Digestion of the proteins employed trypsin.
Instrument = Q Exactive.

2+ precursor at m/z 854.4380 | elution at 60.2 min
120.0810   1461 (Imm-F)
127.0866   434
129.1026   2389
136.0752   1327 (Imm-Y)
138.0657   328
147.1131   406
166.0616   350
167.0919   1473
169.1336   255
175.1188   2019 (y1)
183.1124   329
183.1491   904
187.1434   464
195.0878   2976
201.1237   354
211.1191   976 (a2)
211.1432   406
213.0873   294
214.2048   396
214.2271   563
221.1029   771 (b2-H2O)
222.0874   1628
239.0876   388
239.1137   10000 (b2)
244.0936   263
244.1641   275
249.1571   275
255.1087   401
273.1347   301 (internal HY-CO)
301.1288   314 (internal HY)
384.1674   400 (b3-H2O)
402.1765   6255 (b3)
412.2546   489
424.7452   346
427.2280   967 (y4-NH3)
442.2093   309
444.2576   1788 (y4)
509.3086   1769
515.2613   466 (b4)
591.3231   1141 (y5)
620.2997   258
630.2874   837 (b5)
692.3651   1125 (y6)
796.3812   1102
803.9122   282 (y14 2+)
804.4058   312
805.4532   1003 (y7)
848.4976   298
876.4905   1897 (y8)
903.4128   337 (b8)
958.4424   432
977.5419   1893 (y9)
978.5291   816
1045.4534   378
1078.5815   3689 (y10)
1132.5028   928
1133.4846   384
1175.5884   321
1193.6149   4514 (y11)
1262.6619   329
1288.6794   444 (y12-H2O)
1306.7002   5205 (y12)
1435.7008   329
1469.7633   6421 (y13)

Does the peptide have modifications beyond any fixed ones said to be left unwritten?
None to report.

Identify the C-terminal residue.
Arginine [R].

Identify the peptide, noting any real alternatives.
THYLDTTALTFPATR, 0.99